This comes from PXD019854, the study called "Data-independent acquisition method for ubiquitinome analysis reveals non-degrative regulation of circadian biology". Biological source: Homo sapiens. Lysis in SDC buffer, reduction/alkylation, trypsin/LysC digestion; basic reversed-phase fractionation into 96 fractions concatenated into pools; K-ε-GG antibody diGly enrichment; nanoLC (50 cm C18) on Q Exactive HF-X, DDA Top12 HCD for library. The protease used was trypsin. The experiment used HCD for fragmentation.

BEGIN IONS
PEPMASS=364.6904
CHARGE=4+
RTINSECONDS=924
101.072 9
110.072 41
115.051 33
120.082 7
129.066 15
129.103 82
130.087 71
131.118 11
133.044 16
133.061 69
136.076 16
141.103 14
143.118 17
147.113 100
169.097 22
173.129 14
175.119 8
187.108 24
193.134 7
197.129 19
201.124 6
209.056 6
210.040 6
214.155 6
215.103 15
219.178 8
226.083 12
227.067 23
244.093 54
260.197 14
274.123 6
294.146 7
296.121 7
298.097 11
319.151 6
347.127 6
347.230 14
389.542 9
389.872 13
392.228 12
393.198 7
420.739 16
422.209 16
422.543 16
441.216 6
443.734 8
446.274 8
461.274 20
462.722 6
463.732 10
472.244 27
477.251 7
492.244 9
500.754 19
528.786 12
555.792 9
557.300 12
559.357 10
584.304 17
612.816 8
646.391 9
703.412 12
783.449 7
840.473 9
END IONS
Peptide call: VDQIC[Carbamidomethyl]HK[GG]NSIK, 0.99
Formula: C60H102N20O20S
Theoretical neutral mass: 1454.7300 Da
Protein: SUMO-activating enzyme subunit 1 (SAE1, Q9UBE0)
Neutral mass: 1454.732 Da
Fragment matches: 147.113 is y1 +K, 260.197 is y2 +I, 347.230 is y3 +S, 461.274 is y4 +N, 703.412 is y5 +K[GG], 840.473 is y6 +H, 420.739 is y6(2+), 500.754 is y7(2+) +C[Carbamidomethyl], 557.300 is y8(2+) +I, 215.103 is b2 +VD, 129.103 is y1-H2O, 130.087 is y1-NH3, 492.244 is y7-NH3(2+), 612.816 is y9-NH3(2+), 187.108 is a2, 101.072 is Q immonium, 110.072 is H immonium, 133.044 is C(cam) immonium